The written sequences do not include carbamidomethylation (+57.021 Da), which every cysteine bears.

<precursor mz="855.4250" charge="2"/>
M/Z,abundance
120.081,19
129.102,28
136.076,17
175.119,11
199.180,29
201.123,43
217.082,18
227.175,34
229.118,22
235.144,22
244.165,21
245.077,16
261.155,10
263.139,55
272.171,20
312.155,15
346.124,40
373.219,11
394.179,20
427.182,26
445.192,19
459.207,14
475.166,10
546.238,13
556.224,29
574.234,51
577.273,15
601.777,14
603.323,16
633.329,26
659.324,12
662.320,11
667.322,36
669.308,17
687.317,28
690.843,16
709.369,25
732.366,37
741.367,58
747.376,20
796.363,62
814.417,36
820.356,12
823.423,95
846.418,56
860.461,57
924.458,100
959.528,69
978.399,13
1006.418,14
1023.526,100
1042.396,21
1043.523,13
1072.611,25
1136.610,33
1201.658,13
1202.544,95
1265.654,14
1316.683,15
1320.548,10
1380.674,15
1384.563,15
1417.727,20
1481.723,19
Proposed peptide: EVTDEIVKEFM[+15.9949]TPR 99%
Modifications: oxidation on M11; Elemental formula: C74H120N18O26S; Calculated monoisotopic mass: 1708.8342 Da; Error: +0.7 ppm; Matched intensity: 71%; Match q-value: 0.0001; From protein: Tryptophan--tRNA ligase, cytoplasmic (WARS1, P23381); Precursor neutral mass: 1708.835 Da; Stretches of unproven order: E1-V2, F10-M11
Matched peaks:
* 120.081 = Imm-F
* 175.119 = y1
* 201.123 = a2
* 217.082 = internal TD
* 229.118 = b2
* 245.077 = internal DE
* 272.171 = y2
* 312.155 = b3-H2O
* 346.124 = internal TDE
* 373.219 = y3
* 427.182 = b4-H2O
* 445.192 = b4
* 459.207 = internal TDEI
* 546.238 = a5
* 556.224 = b5-H2O
* 574.234 = b5
* 603.323 = y5-CH4SO
* 633.329 = y10 2+
* 659.324 = a6
* 667.322 = y5
* 687.317 = b6
* 690.843 = y11 2+
* 709.369 = y12-CH4SO 2+
* 732.366 = y12-H2O 2+
* 741.367 = y12 2+
* 796.363 = y6
* 823.423 = parent-CH4SO 2+
* 846.418 = parent-H2O 2+
* 860.461 = y7-CH4SO
* 924.458 = y7
* 959.528 = y8-CH4SO
* 1023.526 = y8
* 1043.523 = b9
* 1072.611 = y9-CH4SO
* 1136.610 = y9
* 1201.658 = y10-CH4SO
* 1265.654 = y10
* 1316.683 = y11-CH4SO
* 1380.674 = y11
* 1417.727 = y12-CH4SO
* 1481.723 = y12

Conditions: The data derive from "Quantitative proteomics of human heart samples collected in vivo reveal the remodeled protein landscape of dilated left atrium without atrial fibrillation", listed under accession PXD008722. Taxon: Homo sapiens. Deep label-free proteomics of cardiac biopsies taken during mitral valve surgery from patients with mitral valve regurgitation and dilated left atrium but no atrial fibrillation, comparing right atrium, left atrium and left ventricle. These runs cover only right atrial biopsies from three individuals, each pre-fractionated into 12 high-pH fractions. Recorded for this sample: material: right atrium biopsy; clinical group: mitral valve regurgitation; fraction: 9. The enzyme used for digestion was trypsin. These are HCD spectra acquired on Q Exactive.